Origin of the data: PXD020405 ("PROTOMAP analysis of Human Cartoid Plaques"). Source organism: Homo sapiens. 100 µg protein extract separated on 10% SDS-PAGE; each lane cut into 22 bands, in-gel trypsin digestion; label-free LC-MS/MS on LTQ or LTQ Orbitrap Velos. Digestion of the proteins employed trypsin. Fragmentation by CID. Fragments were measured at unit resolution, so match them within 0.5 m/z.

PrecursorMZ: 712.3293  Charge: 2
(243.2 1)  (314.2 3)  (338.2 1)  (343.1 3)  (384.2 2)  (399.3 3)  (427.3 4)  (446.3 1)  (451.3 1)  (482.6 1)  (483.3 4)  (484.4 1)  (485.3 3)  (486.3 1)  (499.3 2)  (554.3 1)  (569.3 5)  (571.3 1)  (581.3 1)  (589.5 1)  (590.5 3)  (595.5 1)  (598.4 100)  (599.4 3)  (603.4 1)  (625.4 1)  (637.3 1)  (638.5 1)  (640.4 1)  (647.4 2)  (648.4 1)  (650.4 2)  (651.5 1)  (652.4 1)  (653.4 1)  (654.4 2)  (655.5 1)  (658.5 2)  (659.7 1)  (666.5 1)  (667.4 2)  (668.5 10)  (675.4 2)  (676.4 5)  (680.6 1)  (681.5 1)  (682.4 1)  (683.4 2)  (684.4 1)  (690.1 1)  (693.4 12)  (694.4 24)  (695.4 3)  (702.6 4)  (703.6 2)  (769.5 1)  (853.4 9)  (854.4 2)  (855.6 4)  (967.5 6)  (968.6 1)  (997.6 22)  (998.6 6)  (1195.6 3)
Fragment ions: y6 853.4, y6^2 427.3, y7 +N 967.5, y9 +PM 1195.6, y9^2 598.4, b6 668.5, y6 M+1 854.4, y7 M+1 968.6
Top candidate: DIPMNPMC[Propionamide]IYR
Probability: 75%
Other contenders: something else 25%
Observed mass: 1422.644 Da